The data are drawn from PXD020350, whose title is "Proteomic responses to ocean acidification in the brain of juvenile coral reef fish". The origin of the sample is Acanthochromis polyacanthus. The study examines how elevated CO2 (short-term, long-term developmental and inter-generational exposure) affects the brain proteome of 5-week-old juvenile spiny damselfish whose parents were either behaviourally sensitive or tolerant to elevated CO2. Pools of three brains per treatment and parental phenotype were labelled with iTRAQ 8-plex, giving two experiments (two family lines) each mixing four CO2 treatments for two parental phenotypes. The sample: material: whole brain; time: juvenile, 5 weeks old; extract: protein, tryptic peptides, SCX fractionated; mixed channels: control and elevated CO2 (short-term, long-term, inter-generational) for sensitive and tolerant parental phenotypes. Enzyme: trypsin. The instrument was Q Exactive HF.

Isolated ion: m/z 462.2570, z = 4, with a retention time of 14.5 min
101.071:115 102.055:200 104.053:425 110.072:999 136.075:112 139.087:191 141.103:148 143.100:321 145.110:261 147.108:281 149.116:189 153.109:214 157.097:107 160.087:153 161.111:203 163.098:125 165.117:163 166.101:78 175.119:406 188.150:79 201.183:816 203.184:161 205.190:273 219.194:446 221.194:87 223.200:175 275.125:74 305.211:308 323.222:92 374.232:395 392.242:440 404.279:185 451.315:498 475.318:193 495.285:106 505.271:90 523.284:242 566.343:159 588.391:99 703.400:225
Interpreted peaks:
101.071  imm(Q)
102.055  imm(E)
104.053  imm(M)
110.072  imm(H)
305.211  cleaved tag
392.242  b(1)
451.315  y(1)
495.285  a(2)
505.271  b(2)-H2O
523.284  b(2)
566.343  y(2)
703.400  y(3)
Peptide matches:
1) (itraq8)-SMLEQIHHDK(itraq8) (confidence 99%)
Mods: an iTRAQ 8-plex tag on the N-terminus and an iTRAQ 8-plex tag on K10
Precursor mass error: -2.1 ppm
Matched intensity: 39%
Bonds covered: 5 of 9
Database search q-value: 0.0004
Observed mass: 1844.999 Da